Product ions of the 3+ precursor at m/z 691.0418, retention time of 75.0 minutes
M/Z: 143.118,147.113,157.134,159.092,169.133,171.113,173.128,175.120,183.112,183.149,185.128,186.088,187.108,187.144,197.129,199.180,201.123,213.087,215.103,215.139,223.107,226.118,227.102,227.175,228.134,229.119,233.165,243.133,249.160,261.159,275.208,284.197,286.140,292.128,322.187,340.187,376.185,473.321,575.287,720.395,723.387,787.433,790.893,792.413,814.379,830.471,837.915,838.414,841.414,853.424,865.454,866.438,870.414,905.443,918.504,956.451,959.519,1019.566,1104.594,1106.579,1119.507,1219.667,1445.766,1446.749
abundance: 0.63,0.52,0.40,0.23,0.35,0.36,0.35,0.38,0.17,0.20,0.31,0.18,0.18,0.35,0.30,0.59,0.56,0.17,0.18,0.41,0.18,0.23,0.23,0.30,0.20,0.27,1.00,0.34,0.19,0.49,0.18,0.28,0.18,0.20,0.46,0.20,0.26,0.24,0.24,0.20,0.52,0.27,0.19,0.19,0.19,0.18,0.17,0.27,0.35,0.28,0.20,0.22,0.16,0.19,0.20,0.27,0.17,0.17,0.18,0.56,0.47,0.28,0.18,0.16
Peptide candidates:
- GILLDNPELFEELDGKIR: 0.99
Mods: none; Matched intensity: 25%; Bonds covered: 10 of 17; Order not fixed by the main ion series: G1-I2, D5-N6, P7-E8, E12-D14, G15-I17
Identified fragments: y1 at 175.12, y4 at 473.32, y7 at 830.47, y8 at 959.52, y9 at 1106.58, y10 at 1219.67, y12 at 1445.77, y12(2+) at 723.39, y14(2+) at 837.92, b2 at 171.11, b3 at 284.20, a2 at 143.12, int(LDG) at 286.14, int(PEL) at 340.19, y14(2+)+i at 838.41

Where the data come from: Species sampled: Maribacter sp. MAR_2009_72. Sample details: strain: MAR_2009_72 (DSM 29384); material: cells; medium: HaHa_100V with 0.3 g/L casamino acids; treatment: galactose; dose: 2 g/L; time: harvest at OD600 0.25. Proteolytic enzyme: trypsin. The measurements used Q Exactive HF as the mass spectrometer and HCD for fragmentation.